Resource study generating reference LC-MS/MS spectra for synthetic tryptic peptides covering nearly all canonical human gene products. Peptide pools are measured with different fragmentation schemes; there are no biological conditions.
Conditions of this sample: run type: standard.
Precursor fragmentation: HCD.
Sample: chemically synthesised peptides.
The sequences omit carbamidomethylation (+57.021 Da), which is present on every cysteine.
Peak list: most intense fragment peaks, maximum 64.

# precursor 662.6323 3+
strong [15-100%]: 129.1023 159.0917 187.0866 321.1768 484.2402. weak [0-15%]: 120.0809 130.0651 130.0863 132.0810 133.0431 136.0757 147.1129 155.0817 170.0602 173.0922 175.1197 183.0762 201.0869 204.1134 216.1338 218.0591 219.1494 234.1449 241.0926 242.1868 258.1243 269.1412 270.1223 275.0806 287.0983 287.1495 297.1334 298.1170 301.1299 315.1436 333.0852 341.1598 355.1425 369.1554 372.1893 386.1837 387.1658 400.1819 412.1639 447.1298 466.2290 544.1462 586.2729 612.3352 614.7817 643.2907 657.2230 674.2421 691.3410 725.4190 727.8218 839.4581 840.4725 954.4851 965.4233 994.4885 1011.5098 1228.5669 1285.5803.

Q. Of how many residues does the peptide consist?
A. A total of 17 residues.

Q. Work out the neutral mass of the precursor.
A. 1984.875 Da = 3 × (m/z − 1.00728).

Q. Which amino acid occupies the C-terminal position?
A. Lysine, written K.

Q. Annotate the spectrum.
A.
147.1129  y_1
234.1449  y_2
321.1768  y_3
484.2402  y_4
612.3352  y_5
725.4190  y_6
839.4581  y_7
954.4851  y_8
1011.5098  y_9
586.2729  y_10^2
1228.5669  y_11
614.7817  y_11^2
1285.5803  y_12
643.2907  y_12^2
201.0869  b_2
387.1658  b_3
129.1023  y_1-18
130.0863  y_1-17
216.1338  y_2-18
466.2290  y_4-18
994.4885  y_9-17
727.8218  y_13-17^2
183.0762  b_2-18
369.1554  b_3-18
173.0922  a_2
218.0591  GC internal
242.1868  LK internal
258.1243  AW internal
275.0806  GGC internal
287.0983  GDN internal
287.1495  WQ-28 internal
301.1299  WGG internal
315.1436  WQ internal
333.0852  CGD internal
386.1837  AWQ internal
400.1819  GDNL internal
447.1298  CGDN internal
133.0431  Imm-C(cam)
136.0757  Imm-Y
159.0917  Imm-W

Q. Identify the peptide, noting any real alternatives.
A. EAWQWGGCGDNLKYSSK 0.99

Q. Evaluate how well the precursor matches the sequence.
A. Calc. m/z 662.6319, error +0.7 ppm.

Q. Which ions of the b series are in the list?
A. b2 and b3.

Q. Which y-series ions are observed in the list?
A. y1, y2, y3, y4, y5, y6, y7, y8, y9, y10, y11 and y12.

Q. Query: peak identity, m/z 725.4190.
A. For m/z 725.4190, the assignment is y_6: the last 6 residues (LKYSSK), charge 1+.